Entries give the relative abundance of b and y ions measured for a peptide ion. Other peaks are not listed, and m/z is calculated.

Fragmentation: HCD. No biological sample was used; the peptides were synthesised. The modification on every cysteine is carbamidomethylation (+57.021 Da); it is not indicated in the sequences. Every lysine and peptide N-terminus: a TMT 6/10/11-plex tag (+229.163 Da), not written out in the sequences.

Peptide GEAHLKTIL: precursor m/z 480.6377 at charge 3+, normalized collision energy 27
245.186	5	y2
312.669	100	b4^2
369.211	30	b5^2
416.234	28	b2
477.321	9	y6^2
487.271	37	b3
512.839	19	y7^2
547.840	42	b6^2
598.364	12	b7^2
624.330	23	b4
703.492	35	y4
816.576	21	y5

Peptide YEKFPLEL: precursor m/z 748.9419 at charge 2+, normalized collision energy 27
261.145	1	y2
393.234	8	b1
471.281	12	y4
513.805	31	b4^2
522.276	10	b2
562.331	5	b5^2
618.350	4	y5
618.873	50	b6^2
683.395	100	b7^2
879.534	4	b3
975.608	5	y6
1026.602	6	b4
1104.650	3	y7

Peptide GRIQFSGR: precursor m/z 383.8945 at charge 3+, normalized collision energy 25
175.119	79	y1
222.150	35	b2^2
232.140	24	y2
233.624	5	y4^2
278.692	10	b3^2
287.192	7	b1
297.653	4	y5^2
319.172	82	y3
342.721	14	b4^2
354.195	7	y6^2
416.256	23	b5^2
459.772	30	b6^2
466.241	100	y4
488.282	93	b7^2
556.377	26	b3
594.299	29	y5
707.383	20	y6

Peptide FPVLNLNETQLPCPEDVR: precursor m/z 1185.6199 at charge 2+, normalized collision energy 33
175.119	14	y1
274.187	100	y2
377.239	91	b1
389.214	8	y3
474.291	7	b2
573.360	27	b3
615.310	13	y5
686.444	20	b4
775.340	4	y6
800.487	21	b5
872.393	53	y7
913.571	11	b6
985.477	14	y8
997.504	3	y17^2
1027.614	6	b7
1113.536	6	y9
1156.656	8	b8
1214.583	11	y10
1257.704	6	b9
1343.626	6	y11
1385.763	9	b10
1457.669	10	y12
1498.847	16	b11
1570.753	6	y13
1684.796	7	y14
1797.880	3	y15
1994.001	8	y17